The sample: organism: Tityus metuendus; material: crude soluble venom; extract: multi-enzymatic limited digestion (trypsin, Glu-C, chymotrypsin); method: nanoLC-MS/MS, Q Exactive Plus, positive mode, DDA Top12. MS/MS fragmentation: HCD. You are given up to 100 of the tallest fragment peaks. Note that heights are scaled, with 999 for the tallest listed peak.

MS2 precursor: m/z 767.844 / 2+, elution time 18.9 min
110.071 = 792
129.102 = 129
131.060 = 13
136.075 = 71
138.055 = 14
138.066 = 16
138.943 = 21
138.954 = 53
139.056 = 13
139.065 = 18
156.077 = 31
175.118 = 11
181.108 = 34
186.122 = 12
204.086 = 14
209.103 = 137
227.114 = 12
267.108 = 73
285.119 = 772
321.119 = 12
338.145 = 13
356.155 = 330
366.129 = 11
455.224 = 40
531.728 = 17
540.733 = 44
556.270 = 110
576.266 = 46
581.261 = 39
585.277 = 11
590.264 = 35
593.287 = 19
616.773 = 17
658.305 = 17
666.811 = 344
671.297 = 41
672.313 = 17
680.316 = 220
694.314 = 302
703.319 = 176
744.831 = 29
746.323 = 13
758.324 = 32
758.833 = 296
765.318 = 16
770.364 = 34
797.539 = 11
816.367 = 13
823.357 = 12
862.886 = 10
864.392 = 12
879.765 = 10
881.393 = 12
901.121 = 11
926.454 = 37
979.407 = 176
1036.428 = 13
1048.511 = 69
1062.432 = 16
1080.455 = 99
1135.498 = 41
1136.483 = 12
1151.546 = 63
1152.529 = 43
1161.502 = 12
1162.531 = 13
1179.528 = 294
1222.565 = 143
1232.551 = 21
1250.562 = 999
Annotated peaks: 285.119 [y2+] | 356.155 [y3+] | 455.224 [y4+] | 556.270 [y5+] | 671.297 [y6+] | 770.364 [y7+] | 585.277 [y10++] | 666.811 [y11++] | 366.129 [b3+] | 765.318 [b6+] | 864.392 [b7+] | 979.407 [b8+] | 1080.455 [b9+] | 540.733 [b9++] | 1179.528 [b10+] | 590.264 [b10++] | 1250.562 [b11+] | 694.314 [b12++] | 267.108 [y2-H2O+] | 338.145 [y3-H2O+] | 1151.546 [y10-H2O+] | 1152.529 [y10-NH3+] | 658.305 [y11-NH3++] | 531.728 [b9-H2O++] | 1161.502 [b10-H2O+] | 581.261 [b10-H2O++] | 1232.551 [b11-H2O+] | 616.773 [b11-H2O++] | 1222.565 [a11+] | 758.833 [parent-H2O++] | 181.108 [int(AH-CO)] | 209.103 [int(AH)] | 110.071 [immonium H] | 136.075 [immonium Y]
Sequence: SDYNERVDTVAHE
Match confidence: secure
Modified residues: none | Elemental formula: C63H95N19O26 | Calculated mass: 1533.6696 Da | Bonds covered: 9 of 12 | Residues the ladder does not order: S1-D2, N4-R6